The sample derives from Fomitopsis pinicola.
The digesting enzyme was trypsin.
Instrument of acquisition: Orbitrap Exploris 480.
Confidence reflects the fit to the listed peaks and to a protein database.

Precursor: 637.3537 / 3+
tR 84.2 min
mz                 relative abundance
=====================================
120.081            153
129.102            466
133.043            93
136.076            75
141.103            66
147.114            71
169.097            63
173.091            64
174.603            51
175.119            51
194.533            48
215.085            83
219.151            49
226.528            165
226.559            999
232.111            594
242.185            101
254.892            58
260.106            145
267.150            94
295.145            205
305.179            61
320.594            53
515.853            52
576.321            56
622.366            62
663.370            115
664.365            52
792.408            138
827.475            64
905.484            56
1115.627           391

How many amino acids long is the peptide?
A total of 17 residues.

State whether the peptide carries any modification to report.
Yes, the peptide has carbamidomethylation on C1.

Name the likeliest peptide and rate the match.
C[+57.0215]VFFLKPLLESGTLGTK, 0.99

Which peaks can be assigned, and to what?
147.114: y1, 305.179: y3, 663.370: y7, 792.408: y8, 905.484: y9, 1115.627: y11, 622.366: y12^2, 260.106: b2, 129.102: y1-18, 133.043: a1, 232.111: a2, 120.081: Imm-F

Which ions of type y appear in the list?
y1, y3, y7, y8, y9, y11 and y12.